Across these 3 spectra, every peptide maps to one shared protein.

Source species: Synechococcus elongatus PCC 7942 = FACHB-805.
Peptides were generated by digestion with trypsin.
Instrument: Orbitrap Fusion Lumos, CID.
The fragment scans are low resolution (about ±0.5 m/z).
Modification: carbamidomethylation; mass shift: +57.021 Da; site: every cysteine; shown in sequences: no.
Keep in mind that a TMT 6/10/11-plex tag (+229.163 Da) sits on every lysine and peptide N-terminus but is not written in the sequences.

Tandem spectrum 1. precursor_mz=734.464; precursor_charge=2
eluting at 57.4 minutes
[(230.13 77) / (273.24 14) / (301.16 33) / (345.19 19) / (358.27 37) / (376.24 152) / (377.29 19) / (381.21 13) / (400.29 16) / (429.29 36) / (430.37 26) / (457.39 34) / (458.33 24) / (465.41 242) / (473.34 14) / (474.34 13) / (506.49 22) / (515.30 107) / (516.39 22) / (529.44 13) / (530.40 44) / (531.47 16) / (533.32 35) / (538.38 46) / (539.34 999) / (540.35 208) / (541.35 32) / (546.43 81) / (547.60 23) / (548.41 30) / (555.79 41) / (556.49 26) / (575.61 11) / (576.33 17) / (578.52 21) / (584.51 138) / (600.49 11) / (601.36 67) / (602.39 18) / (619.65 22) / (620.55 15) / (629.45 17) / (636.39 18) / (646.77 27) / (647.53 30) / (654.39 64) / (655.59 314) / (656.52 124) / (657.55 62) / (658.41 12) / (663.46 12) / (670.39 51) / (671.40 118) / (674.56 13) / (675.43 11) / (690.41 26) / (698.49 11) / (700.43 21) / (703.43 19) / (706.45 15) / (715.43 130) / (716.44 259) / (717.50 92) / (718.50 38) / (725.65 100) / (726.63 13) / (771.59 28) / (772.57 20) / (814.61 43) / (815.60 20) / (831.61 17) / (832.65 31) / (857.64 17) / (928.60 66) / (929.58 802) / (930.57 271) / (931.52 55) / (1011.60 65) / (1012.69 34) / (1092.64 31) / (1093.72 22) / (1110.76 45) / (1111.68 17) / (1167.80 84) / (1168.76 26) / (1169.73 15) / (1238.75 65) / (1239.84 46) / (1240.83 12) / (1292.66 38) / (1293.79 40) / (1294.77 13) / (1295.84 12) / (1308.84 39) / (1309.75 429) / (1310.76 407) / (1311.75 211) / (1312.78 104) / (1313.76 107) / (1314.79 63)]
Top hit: AGVKDYK
Confidence: 90%
Assigned peaks:
m/z 301.16: b1
m/z 376.24: y1
m/z 377.29: y1 iso1
m/z 429.29: a3
m/z 457.39: b3
m/z 465.41: b5²⁺
m/z 506.49: y4²⁺
m/z 539.34: y2
m/z 540.35: y2 iso1
m/z 584.51: y6²⁺
m/z 654.39: y3
m/z 725.65: p-H2O²⁺
m/z 814.61: b4
m/z 815.60: b4 iso1
m/z 929.58: b5
m/z 930.57: b5 iso1
m/z 1011.60: y4
m/z 1012.69: y4 iso1
m/z 1110.76: y5
m/z 1111.68: y5 iso1
m/z 1167.80: y6
m/z 1168.76: y6 iso1

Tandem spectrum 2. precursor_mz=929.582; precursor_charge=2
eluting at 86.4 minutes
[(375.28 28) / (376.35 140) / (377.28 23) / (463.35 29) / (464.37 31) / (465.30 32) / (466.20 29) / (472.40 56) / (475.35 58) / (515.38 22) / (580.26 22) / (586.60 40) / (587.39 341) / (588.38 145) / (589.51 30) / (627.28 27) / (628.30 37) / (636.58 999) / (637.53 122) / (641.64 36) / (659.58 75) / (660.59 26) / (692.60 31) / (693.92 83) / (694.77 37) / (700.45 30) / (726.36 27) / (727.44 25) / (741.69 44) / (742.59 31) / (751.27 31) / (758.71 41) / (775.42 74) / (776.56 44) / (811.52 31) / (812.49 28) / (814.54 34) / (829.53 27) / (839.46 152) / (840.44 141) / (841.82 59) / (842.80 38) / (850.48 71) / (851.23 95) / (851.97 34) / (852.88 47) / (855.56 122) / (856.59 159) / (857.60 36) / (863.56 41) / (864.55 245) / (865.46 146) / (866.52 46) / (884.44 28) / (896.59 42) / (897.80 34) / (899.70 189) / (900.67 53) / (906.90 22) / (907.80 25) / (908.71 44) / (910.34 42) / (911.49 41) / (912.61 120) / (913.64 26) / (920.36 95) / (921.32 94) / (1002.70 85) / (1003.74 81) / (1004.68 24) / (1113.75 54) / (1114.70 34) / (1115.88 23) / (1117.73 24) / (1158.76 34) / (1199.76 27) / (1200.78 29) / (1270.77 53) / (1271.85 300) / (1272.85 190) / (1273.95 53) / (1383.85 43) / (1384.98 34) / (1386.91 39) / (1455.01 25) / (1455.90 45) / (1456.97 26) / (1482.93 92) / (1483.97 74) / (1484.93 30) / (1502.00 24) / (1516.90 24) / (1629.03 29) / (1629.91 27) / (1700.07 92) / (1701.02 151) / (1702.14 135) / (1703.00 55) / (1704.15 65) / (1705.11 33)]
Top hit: LEDIRFPVALVK
Confidence: 99%
Assigned peaks:
m/z 376.35: y1
m/z 377.28: y1 iso1
m/z 472.40: b2
m/z 475.35: y2
m/z 587.39: b3
m/z 636.58: y9²⁺
m/z 659.58: y4
m/z 660.59: y4 iso1
m/z 693.92: y10²⁺
m/z 700.45: b4
m/z 839.46: b5-NH3
m/z 855.56: y6
m/z 856.59: b5
m/z 857.60: b5 iso1
m/z 1002.70: y7
m/z 1158.76: y8
m/z 1199.76: b8
m/z 1270.77: b9
m/z 1271.85: y9
m/z 1272.85: y9 iso1
m/z 1383.85: b10
m/z 1384.98: b10 iso1
m/z 1386.91: y10
m/z 1482.93: b11
m/z 1483.97: b11 iso1

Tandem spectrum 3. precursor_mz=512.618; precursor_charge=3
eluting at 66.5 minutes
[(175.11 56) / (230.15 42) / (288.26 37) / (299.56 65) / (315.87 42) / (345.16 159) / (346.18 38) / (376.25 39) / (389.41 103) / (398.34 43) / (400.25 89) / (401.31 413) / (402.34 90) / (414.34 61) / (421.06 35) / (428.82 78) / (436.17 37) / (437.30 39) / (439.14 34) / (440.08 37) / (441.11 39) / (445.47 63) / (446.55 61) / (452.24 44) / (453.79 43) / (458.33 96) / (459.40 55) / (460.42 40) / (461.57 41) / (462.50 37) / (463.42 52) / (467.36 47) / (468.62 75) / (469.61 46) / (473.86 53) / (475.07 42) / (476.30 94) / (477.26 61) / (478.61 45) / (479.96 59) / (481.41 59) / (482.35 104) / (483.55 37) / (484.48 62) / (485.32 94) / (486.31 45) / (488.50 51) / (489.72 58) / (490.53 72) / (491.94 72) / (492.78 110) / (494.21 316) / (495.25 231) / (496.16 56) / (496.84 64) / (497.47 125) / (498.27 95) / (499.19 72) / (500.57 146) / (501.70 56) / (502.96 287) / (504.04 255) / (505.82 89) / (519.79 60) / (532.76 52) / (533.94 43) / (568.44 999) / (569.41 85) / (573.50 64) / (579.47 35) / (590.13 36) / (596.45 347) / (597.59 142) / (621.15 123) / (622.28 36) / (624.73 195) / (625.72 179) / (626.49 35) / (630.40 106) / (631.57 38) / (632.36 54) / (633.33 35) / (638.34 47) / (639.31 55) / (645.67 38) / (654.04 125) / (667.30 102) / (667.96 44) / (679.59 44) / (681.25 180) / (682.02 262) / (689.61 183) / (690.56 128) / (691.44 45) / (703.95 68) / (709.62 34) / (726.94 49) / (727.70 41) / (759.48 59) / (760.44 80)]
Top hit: DLYREGGDILR
Confidence: 99%
Assigned peaks:
m/z 175.11: y1
m/z 288.26: y2
m/z 345.16: b1
m/z 389.41: b4²⁺
m/z 401.31: y3
m/z 402.34: y3 iso1
m/z 458.33: b2 or y8²⁺
m/z 482.35: b6²⁺
m/z 568.44: b8²⁺
m/z 596.45: y10²⁺
m/z 624.73: b9²⁺
m/z 630.40: y6
m/z 631.57: y6 iso1
m/z 681.25: b10²⁺

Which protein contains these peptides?
Ribulose bisphosphate carboxylase large chain (cbbL, Q31NB3).

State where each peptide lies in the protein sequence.
AGVKDYK (12-18), LEDIRFPVALVK (132-143), DLYREGGDILR (433-443).

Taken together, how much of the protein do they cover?
30 of 472 residues covered (6%).